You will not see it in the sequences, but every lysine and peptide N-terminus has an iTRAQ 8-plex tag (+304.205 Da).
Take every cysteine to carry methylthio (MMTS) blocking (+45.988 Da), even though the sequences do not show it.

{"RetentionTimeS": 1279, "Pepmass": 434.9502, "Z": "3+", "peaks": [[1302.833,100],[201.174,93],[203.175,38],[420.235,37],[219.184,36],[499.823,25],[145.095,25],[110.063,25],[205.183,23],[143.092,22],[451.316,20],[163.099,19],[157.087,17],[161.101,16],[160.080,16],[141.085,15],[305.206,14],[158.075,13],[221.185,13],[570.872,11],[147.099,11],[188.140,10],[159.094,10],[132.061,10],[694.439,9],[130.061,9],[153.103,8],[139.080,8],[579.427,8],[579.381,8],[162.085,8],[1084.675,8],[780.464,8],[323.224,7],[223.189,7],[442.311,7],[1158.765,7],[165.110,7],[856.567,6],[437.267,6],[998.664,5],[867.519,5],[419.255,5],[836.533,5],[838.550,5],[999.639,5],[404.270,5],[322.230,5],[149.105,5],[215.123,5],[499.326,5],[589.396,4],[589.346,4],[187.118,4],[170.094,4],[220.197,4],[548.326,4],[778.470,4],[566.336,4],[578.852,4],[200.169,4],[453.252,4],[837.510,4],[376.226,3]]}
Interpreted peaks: -
Call: unidentified
Precursor neutral mass: 1301.829 Da

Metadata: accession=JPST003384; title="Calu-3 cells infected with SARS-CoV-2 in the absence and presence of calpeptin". Sample: Homo sapiens. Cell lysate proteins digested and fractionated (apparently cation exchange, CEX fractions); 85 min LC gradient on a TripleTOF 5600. Sample conditions: strain: Calu-3; material: cells. Proteolysis was carried out with trypsin. Spectra from TripleTOF 5600.